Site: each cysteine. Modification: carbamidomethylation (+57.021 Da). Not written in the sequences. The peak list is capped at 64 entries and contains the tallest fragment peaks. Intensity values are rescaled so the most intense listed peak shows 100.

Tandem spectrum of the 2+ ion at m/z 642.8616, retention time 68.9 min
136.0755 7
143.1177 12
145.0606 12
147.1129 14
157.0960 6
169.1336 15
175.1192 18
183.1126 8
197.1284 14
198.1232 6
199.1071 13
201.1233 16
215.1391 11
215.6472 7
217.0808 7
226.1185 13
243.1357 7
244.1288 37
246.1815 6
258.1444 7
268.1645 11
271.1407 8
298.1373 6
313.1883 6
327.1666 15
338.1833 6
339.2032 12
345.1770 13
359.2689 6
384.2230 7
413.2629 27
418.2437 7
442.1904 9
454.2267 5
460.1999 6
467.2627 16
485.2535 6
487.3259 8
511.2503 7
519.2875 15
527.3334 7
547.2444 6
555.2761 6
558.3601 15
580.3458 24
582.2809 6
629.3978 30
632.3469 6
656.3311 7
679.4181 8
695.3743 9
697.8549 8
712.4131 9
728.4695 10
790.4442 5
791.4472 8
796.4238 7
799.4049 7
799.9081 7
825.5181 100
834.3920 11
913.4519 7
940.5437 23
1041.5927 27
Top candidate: SGVTDPVAAQLVK 99%
Elemental formula: C56H97N15O19 | Calculated mass: 1283.7085 Da | Mass error: +0.1 ppm | Explained intensity: 68% | Backbone bonds with an ion: 11 of 12 | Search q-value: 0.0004 | Taxon: Cupriavidus metallidurans | Neutral mass: 1283.709 Da | Specificity: one end was not made by the enzyme | Residues the ladder does not order: S1-G2
Fragment ions:
136.0755 7 unknown
143.1177 12 unknown
145.0606 12 b2
147.1129 14 y1
157.0960 6 internal GV
169.1336 15 internal PV-CO
175.1192 18 unknown
183.1126 8 internal VT-H2O
197.1284 14 internal PV
198.1232 6 unknown
199.1071 13 unknown
201.1233 16 internal VT
215.1391 11 unknown
215.6472 7 unknown
217.0808 7 internal TD
226.1185 13 b3-H2O
243.1357 7 unknown
244.1288 37 b3
246.1815 6 y2
258.1444 7 internal GVT
268.1645 11 internal PVA
271.1407 8 internal AAQ
298.1373 6 unknown
313.1883 6 internal AQL
327.1666 15 b4-H2O
338.1833 6 unknown
339.2032 12 internal PVAA
345.1770 13 b4
359.2689 6 y3
384.2230 7 internal AAQL
413.2629 27 y8^2
418.2437 7 unknown
442.1904 9 b5-H2O
454.2267 5 unknown
460.1999 6 b5
467.2627 16 internal PVAAQ
485.2535 6 unknown
487.3259 8 y4
511.2503 7 unknown
519.2875 15 unknown
527.3334 7 unknown
547.2444 6 unknown
555.2761 6 unknown
558.3601 15 y5
580.3458 24 internal PVAAQL
582.2809 6 unknown
629.3978 30 y6
632.3469 6 unknown
656.3311 7 b7
679.4181 8 unknown
695.3743 9 unknown
697.8549 8 unknown
712.4131 9 unknown
728.4695 10 y7
790.4442 5 unknown
791.4472 8 unknown
796.4238 7 unknown
799.4049 7 unknown
799.9081 7 unknown
825.5181 100 y8
834.3920 11 unknown
913.4519 7 unknown
940.5437 23 y9
1041.5927 27 y10

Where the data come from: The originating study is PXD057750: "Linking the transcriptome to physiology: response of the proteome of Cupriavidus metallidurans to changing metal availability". This one is from Cupriavidus metallidurans CH34. Sample details: medium: Tris-buffered mineral salt medium with sodium gluconate. enzyme=trypsin. Mass spectrometer Orbitrap Exploris 480, fragmentation HCD.